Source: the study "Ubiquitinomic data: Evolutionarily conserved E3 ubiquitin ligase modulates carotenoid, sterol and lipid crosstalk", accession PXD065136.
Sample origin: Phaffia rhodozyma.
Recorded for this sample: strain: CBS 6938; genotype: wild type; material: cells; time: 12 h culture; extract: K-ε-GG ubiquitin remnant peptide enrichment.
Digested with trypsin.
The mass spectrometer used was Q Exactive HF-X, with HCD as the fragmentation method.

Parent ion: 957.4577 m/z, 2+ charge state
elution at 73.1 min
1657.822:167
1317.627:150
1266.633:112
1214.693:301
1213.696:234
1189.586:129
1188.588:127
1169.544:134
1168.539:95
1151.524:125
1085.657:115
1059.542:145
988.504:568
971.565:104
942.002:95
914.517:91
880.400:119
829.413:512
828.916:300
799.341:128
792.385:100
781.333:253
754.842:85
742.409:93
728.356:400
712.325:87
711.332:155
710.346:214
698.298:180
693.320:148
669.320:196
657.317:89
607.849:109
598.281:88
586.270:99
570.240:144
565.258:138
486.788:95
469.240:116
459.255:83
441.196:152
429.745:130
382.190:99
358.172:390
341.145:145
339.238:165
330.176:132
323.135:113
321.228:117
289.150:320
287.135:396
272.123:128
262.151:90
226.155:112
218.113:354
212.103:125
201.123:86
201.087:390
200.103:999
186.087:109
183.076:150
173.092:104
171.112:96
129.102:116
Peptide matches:
1. TANAPTTAPDEVEQTVAQA 90%
PTMs: none
Calculated mass: 1912.9014 Da
Protein's organism: Phaffia rhodozyma
Neutral mass: 1912.901 Da
Order not shown by the fragments: T1-A2, P5-T7, P9-V12, E13-V16, Q18-A19
Ion assignments: 200.103 (y2-H2O) | 728.356 (b8) | 287.135 (b3) | 201.087 (y2-NH3) | 358.172 (b4) | 218.113 (y2) | 289.150 (y3) | 710.346 (b8-H2O) | 698.298 (internal PDEVEQ) | 711.332 (b8-NH3) | 441.196 (internal PDEV) | 341.145 (b4-NH3) | 570.240 (internal PDEVE) | 1169.544 (b12 isotope) | 330.176 (a4) | 272.123 (y3-NH3) | 1151.524 (b12-NH3) | 173.092 (b2) | 1168.539 (b12) | 657.317 (b7)